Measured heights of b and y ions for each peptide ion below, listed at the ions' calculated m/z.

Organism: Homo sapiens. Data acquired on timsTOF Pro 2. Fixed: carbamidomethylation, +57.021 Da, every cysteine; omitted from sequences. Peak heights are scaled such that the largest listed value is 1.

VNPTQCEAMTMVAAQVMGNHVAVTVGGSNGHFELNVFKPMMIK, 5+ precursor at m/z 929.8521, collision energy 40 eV
(311.171,0.56) b3
(391.237,0.46) y3
(412.219,0.73) b4
(619.331,0.98) y5
(829.351,0.51) b7
(900.388,0.43) b8
(902.966,0.83) y15²⁺
(1003.503,0.25) y18²⁺
(1031.428,0.47) b9
(1053.037,0.77) y19²⁺
(1103.561,0.68) y20²⁺
(1132.476,0.47) b10
(1188.614,0.48) y22²⁺
(1320.624,1.00) b25²⁺
(1349.732,0.42) y11

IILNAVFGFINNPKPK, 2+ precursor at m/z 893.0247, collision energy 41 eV
(227.175,0.92) b2
(454.302,0.69) b4
(469.313,0.72) y4
(525.340,0.08) b5
(583.356,1.00) y5
(624.408,0.75) b6
(697.399,0.72) y6
(771.476,0.62) b7
(828.498,0.42) b8
(957.552,0.59) y8
(1014.573,0.37) y9
(1161.641,0.21) y10
(1202.693,0.27) b11
(1260.710,0.34) y11
(1316.736,0.25) b12
(1331.747,0.60) y12
(1445.790,0.58) y13
(1558.874,0.29) y14

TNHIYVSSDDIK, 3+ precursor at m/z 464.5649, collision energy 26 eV
(375.224,0.97) y3
(466.241,0.58) b4
(490.251,0.34) y4
(577.283,0.50) y5
(664.315,0.89) y6
(728.373,1.00) b6

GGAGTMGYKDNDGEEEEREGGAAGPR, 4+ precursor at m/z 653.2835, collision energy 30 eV
(344.156,0.61) b5
(475.197,0.72) b6
(500.252,1.00) y10²⁺
(629.295,0.87) y12²⁺
(693.816,0.66) y13²⁺
(779.840,0.39) y15²⁺
(836.862,0.50) y16²⁺
(1068.465,0.07) y20²⁺

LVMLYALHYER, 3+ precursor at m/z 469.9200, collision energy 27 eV
(394.706,0.80) y6²⁺
(476.238,0.67) y7²⁺
(532.780,1.00) y8²⁺
(598.300,0.46) y9²⁺
(604.284,0.33) y4
(717.368,0.59) y5
(788.405,0.34) y6
(951.468,0.83) y7
(1064.552,0.70) y8

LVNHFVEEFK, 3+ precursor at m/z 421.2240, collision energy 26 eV
(294.181,0.84) y2
(423.224,0.07) y3
(525.256,0.97) y8²⁺
(574.790,0.65) y9²⁺
(611.330,0.54) b5
(651.335,1.00) y5
(710.398,0.82) b6
(798.403,0.54) y6
(935.462,0.44) y7
(968.484,0.60) b8

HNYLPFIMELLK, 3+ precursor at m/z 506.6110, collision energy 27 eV
(252.109,0.68) b2
(415.172,0.42) b3
(502.324,0.19) y4
(508.755,0.08) b8²⁺
(528.257,1.00) b4
(625.309,0.33) b5
(633.364,0.81) y5
(746.448,0.73) y6
(772.378,0.86) b6
(885.462,0.82) b7
(893.516,0.31) y7
(990.569,0.65) y8

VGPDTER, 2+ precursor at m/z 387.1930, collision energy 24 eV
(405.209,0.37) y3
(520.236,0.98) y4
(599.267,0.81) b6
(617.289,0.73) y5
(674.310,1.00) y6

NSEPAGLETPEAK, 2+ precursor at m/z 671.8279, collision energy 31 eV
(331.125,0.56) b3
(444.245,0.47) y4
(499.215,0.59) b5
(545.293,0.58) y5
(674.336,0.30) y6
(787.420,1.00) y7
(844.441,0.55) y8
(899.411,0.46) b9
(915.478,0.60) y9
(1012.531,0.84) y10
(1125.506,0.41) b11

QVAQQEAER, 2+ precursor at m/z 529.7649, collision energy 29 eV
(375.199,0.99) y3
(427.230,0.73) b4
(504.241,0.37) y4
(632.300,0.53) y5
(760.358,0.75) y6
(831.396,1.00) y7
(930.464,0.56) y8

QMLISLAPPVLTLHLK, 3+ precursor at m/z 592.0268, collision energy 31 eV
(397.256,0.68) y3
(460.800,0.65) y8²⁺
(509.326,1.00) y9²⁺
(510.340,0.62) y4
(544.845,0.49) y10²⁺
(573.307,0.53) b5
(611.388,0.44) y5
(686.391,0.48) b6
(724.472,0.59) y6
(757.428,0.58) b7
(823.540,0.54) y7
(920.593,0.66) y8
(1017.646,0.85) y9
(1088.683,0.44) y10

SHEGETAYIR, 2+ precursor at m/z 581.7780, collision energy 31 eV
(225.098,0.52) b2
(288.203,0.45) y2
(354.141,0.34) b3
(411.162,0.39) b4
(522.303,0.47) y4
(540.205,0.23) b5
(623.351,0.25) y5
(641.253,0.33) b6
(712.290,0.22) b7
(752.394,0.33) y6
(809.415,0.90) y7
(875.353,0.18) b8
(938.458,1.00) y8
(988.437,0.19) b9
(1075.517,0.03) y9

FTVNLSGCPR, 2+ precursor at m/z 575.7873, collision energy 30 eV
(249.123,0.58) b2
(272.172,0.68) y2
(462.235,0.13) b4
(489.224,1.00) y4
(575.319,0.63) b5
(576.256,0.83) y5
(689.340,0.53) y6
(719.372,0.43) b7
(803.383,0.52) y7
(902.451,0.81) y8